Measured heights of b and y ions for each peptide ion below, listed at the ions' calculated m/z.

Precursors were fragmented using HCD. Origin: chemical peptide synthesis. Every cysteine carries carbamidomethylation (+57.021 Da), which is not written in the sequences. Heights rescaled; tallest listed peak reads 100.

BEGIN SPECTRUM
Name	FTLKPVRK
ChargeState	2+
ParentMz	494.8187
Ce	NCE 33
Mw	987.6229
Product m/z, Rel. Int., ion
147.113, 20, y1
249.123, 17, b2
314.219, 8, y5++
370.761, 5, y6++
421.285, 20, y7++
421.766, 9, b7++
499.335, 100, y4
627.430, 34, y5
740.514, 31, y6
END SPECTRUM

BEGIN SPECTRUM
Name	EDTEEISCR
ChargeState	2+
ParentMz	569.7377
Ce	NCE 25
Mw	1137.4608
Product m/z, Rel. Int., ion
175.119, 5, y1
245.077, 15, b2
335.150, 12, y2
346.124, 6, b3
397.179, 2, y6++
422.182, 100, y3
447.703, 10, y7++
475.167, 6, b4
535.266, 63, y4
604.210, 8, b5
664.308, 64, y5
717.294, 3, b6
793.351, 23, y6
894.399, 25, y7
1009.425, 3, y8
END SPECTRUM

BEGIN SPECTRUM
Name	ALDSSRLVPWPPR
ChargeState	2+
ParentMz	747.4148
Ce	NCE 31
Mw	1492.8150
Product m/z, Rel. Int., ion
175.119, 20, y1
185.128, 5, b2
369.224, 18, y3
555.304, 4, y4
597.841, 100, y10++
611.833, 5, b11++
630.321, 9, b6
652.357, 33, y5
655.354, 5, y11++
751.425, 8, y6
842.473, 13, b8
864.509, 9, y7
1125.605, 29, b10
END SPECTRUM

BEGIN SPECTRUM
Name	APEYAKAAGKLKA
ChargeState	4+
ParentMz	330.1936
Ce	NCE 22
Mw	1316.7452
Product m/z, Rel. Int., ion
218.150, 1, y2
294.197, 2, y6++
329.716, 6, y7++
330.671, 2, b6++
331.234, 2, y3
366.190, 1, b7++
383.892, 1, y11+++
393.763, 2, y8++
410.240, 2, b12+++
416.243, 100, y12+++
429.282, 2, y9++
461.203, 2, b4
510.814, 8, y10++
516.350, 3, y5
575.335, 6, y11++
587.388, 2, y6
658.425, 2, y7
END SPECTRUM

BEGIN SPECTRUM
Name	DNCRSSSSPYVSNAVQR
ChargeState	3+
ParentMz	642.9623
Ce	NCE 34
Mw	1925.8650
Product m/z, Rel. Int., ion
175.119, 54, y1
230.077, 8, b2
303.178, 10, y2
402.246, 13, y3
473.283, 23, y4
496.199, 10, b9++
517.275, 10, y9++
577.730, 5, b10++
587.326, 26, y5
604.307, 3, y11++
674.358, 100, y6
720.273, 5, b6
773.426, 51, y7
807.305, 8, b7
849.405, 5, y15++
894.337, 36, b8
936.490, 23, y8
1033.542, 8, y9
1154.453, 13, b10
END SPECTRUM

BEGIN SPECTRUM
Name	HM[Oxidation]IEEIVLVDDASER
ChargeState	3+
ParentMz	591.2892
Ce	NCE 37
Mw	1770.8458
Product m/z, Rel. Int., ion
175.119, 33, y1
285.102, 19, b2
391.194, 9, y3
398.186, 8, b3
462.231, 62, y4
527.228, 15, b4
577.258, 50, y5
623.320, 2, y11++
656.271, 80, b5
692.285, 100, y6
769.355, 84, b6
791.353, 71, y7
868.423, 47, b7
904.437, 44, y8
981.507, 9, b8
1003.505, 8, y9
END SPECTRUM

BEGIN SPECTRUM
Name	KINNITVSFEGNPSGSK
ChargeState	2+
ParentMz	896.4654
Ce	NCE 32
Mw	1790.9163
Product m/z, Rel. Int., ion
147.113, 7, y1
234.145, 7, y2
242.186, 12, b2
291.166, 22, y3
356.229, 14, b3
470.272, 13, b4
475.251, 100, y5
583.356, 26, b5
589.294, 7, y6
646.315, 35, y7
684.404, 12, b6
775.358, 22, y8
783.472, 21, b7
922.427, 22, y9
1009.458, 70, y10
1017.573, 5, b9
1108.527, 35, y11
1209.575, 87, y12
1317.680, 14, b12
1322.659, 12, y13
1550.745, 12, y15
END SPECTRUM

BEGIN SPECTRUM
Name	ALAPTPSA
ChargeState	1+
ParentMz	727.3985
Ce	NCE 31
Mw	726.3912
Product m/z, Rel. Int., ion
177.087, 2, y2
185.128, 9, b2
256.166, 8, b3
274.140, 100, y3
353.218, 2, b4
375.187, 7, y4
472.240, 25, y5
543.277, 8, y6
END SPECTRUM

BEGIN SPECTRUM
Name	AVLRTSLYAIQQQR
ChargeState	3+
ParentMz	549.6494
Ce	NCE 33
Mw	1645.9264
Product m/z, Rel. Int., ion
171.113, 5, b2
175.119, 13, y1
280.151, 4, y4++
303.178, 12, y2
314.692, 1, b6++
336.693, 6, y5++
371.235, 2, b7++
431.236, 38, y3
440.298, 2, b4
452.766, 4, b8++
488.285, 3, b9++
559.295, 100, y4
628.378, 12, b6
672.379, 45, y5
682.376, 2, y11++
738.918, 17, y12++
741.462, 52, b7
743.416, 38, y6
788.452, 1, y13++
904.525, 28, b8
906.479, 8, y7
975.562, 42, b9
1088.646, 5, b10
END SPECTRUM

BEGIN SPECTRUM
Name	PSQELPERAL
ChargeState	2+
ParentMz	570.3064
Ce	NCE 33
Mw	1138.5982
Product m/z, Rel. Int., ion
132.102, 1, y1
185.092, 12, b2
293.171, 6, y5++
313.151, 10, b3
359.240, 6, y3
442.193, 23, b4
488.283, 3, y4
504.759, 1, b9++
555.277, 7, b5
585.336, 100, y5
698.420, 42, y6
827.462, 43, y7
955.521, 31, y8
1008.511, 1, b9
1042.553, 64, y9
END SPECTRUM

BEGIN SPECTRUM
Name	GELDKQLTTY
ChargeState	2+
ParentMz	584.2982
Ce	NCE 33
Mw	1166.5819
Product m/z, Rel. Int., ion
182.081, 100, y1
187.071, 55, b2
283.129, 90, y2
300.155, 10, b3
384.177, 5, y3
415.182, 9, b4
434.724, 2, y7++
443.237, 4, b8++
543.277, 13, b5
625.319, 3, y5
671.336, 32, b6
753.414, 9, y6
784.420, 29, b7
868.441, 21, y7
885.468, 17, b8
981.525, 9, y8
986.515, 6, b9
END SPECTRUM

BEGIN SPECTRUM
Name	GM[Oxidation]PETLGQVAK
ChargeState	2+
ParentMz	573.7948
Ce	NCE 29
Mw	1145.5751
Product m/z, Rel. Int., ion
147.113, 4, y1
205.064, 27, b2
218.150, 4, y2
317.218, 3, y3
445.277, 2, y4
471.766, 100, y9++
502.298, 11, y5
545.284, 1, y10++
615.382, 8, y6
716.430, 25, y7
845.473, 9, y8
942.525, 78, y9
END SPECTRUM

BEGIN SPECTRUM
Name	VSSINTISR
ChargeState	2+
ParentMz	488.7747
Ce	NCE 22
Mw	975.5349
Product m/z, Rel. Int., ion
175.119, 3, y1
187.108, 46, b2
262.151, 11, y2
274.140, 6, b3
295.666, 2, y5++
352.208, 2, y6++
375.235, 10, y3
387.224, 14, b4
395.725, 14, y7++
439.241, 14, y8++
476.283, 19, y4
501.267, 3, b5
590.326, 74, y5
703.410, 22, y6
790.442, 100, y7
877.474, 60, y8
END SPECTRUM

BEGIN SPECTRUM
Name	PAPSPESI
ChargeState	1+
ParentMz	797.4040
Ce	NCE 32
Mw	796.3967
Product m/z, Rel. Int., ion
132.102, 1, y1
169.097, 15, b2
219.134, 2, y2
266.150, 6, b3
348.177, 3, y3
353.182, 19, b4
445.229, 100, y4
532.261, 12, y5
579.277, 4, b6
629.314, 73, y6
666.309, 4, b7
700.351, 14, y7
END SPECTRUM